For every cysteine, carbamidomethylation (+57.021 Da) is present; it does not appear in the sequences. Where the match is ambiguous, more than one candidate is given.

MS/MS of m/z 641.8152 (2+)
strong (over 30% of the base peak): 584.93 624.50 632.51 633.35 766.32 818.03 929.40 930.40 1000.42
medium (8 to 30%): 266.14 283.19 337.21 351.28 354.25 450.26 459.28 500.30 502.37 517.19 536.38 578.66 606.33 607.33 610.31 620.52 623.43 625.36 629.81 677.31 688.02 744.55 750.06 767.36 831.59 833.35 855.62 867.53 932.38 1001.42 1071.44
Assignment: NPAAYCGVVGFK
Certainty: confident
Other possibilities: n/a
Calculated monoisotopic mass: 1281.6176 Da
Mass error: -1.4 ppm
Intensity explained: 63%
Bonds covered: 8 of 11
Neutral mass: 1281.616 Da
What each peak is:
* 632.51 = parent-H2O²⁺
* 929.40 = y8
* 584.93 = y11²⁺
* 1000.42 = y9
* 766.32 = y7
* 930.40 = y8 13C
* 606.33 = y6
* 1001.42 = y9 13C
* 354.25 = b4
* 351.28 = y3
* 932.38 = b9
* 767.36 = y7 13C
* 450.26 = y4
* 337.21 = b4-NH3
* 517.19 = b5
* 607.33 = y6 13C
* 833.35 = b8
* 266.14 = b3-NH3
* 677.31 = b6
* 283.19 = b3
* 1071.44 = y10
* 536.38 = y10²⁺

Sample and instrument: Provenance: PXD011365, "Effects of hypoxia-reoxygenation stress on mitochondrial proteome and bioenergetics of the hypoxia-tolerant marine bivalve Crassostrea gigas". Sampled organism(s): Magallana gigas. The sample: material: gill mitochondria; extract: phosphoprotein-enriched mitochondrial proteins. The digest was prepared with trypsin. MS/MS fragmentation: CID. Expect fragment mass errors of up to 0.5 m/z.